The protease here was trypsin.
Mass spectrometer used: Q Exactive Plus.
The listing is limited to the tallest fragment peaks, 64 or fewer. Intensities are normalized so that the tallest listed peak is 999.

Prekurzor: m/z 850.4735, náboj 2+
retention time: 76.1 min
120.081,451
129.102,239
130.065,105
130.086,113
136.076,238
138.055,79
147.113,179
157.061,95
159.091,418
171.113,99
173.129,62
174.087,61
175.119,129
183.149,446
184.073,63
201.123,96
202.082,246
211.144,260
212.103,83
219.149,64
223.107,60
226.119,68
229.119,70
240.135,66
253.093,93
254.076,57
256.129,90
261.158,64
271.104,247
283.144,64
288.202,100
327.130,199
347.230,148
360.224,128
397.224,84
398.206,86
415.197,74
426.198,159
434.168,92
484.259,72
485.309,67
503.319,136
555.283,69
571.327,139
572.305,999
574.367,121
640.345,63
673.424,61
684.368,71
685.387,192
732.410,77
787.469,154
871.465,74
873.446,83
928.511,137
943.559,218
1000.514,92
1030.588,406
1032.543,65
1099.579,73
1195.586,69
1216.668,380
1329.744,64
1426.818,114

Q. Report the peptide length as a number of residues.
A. Its length is 17 residues.

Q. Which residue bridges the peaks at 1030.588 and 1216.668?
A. The two peaks differ by 186.080; this matches tryptophan (W), residue mass 186.079.

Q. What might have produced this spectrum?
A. SSVPLWSGVNVAGVSLK, 99%

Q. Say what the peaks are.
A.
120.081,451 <n/a>
129.102,239 <y1-H2O>
130.065,105 <n/a>
130.086,113 <y1-NH3>
136.076,238 <n/a>
138.055,79 <n/a>
147.113,179 <y1>
157.061,95 <b2-H2O>
159.091,418 <immonium W>
171.113,99 <n/a>
173.129,62 <n/a>
174.087,61 <n/a>
175.119,129 <n/a>
183.149,446 <n/a>
184.073,63 <n/a>
201.123,96 <n/a>
202.082,246 <n/a>
211.144,260 <n/a>
212.103,83 <n/a>
219.149,64 <n/a>
223.107,60 <n/a>
226.119,68 <n/a>
229.119,70 <n/a>
240.135,66 <n/a>
253.093,93 <n/a>
254.076,57 <n/a>
256.129,90 <b3-H2O>
261.158,64 <n/a>
271.104,247 <n/a>
283.144,64 <n/a>
288.202,100 <n/a>
327.130,199 <n/a>
347.230,148 <y3>
360.224,128 <n/a>
397.224,84 <internal PLW>
398.206,86 <n/a>
415.197,74 <n/a>
426.198,159 <n/a>
434.168,92 <n/a>
484.259,72 <internal PLWS>
485.309,67 <y5-H2O>
503.319,136 <y5>
555.283,69 <n/a>
571.327,139 <n/a>
572.305,999 <n/a>
574.367,121 <n/a>
640.345,63 <internal PLWSGV>
673.424,61 <y7>
684.368,71 <n/a>
685.387,192 <n/a>
732.410,77 <n/a>
787.469,154 <y8>
871.465,74 <n/a>
873.446,83 <n/a>
928.511,137 <n/a>
943.559,218 <y10>
1000.514,92 <n/a>
1030.588,406 <y11>
1032.543,65 <n/a>
1099.579,73 <n/a>
1195.586,69 <n/a>
1216.668,380 <y12>
1329.744,64 <y13>
1426.818,114 <y14>

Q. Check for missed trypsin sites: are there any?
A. Count: 0.

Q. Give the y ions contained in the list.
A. y1, y3, y5, y7, y8, y10, y11, y12, y13 and y14.

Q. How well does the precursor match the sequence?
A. Against the calculated m/z of 850.4725, the error is +1.2 ppm.